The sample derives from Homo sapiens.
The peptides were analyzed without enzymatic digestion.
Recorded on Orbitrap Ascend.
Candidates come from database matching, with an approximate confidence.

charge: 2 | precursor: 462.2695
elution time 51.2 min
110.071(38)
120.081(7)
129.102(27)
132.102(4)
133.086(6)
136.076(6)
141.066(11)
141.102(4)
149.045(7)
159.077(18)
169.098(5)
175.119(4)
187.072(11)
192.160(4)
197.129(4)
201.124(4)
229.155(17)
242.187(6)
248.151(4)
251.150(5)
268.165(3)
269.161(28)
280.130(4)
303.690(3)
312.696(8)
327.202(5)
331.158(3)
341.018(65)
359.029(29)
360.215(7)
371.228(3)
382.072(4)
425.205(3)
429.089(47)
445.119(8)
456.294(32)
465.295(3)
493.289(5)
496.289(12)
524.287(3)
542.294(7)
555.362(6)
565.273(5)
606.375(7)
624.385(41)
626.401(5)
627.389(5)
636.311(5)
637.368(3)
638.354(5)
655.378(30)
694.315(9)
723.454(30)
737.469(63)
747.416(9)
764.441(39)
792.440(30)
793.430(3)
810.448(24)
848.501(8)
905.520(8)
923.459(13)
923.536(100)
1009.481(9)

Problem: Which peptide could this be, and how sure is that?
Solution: GEIKNIHL [very high, 99%]

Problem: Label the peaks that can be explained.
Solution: 132.10 y1, 269.16 y2, 496.29 y4, 624.39 y5, 312.70 y5(2+), 737.47 y6, 187.07 b2, 542.29 b5, 655.38 b6, 792.44 b7, 251.15 y2-18, 848.50 y7-18, 524.29 b5-18, 637.37 b6-18, 638.35 b6-17, 159.08 a2, 764.44 a7, 923.54 prec, 371.23 internal-EIK, 493.29 internal-KNIH, 110.07 imm H

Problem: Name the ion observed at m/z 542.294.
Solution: m/z 542.294 is labelled b5, which refers to the first 5 residues (GEIKN), charge 1+.

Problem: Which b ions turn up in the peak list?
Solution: b2, b5, b6 and b7.

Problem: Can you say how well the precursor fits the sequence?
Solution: The m/z calculates to 462.2691, so the error is +0.9 ppm.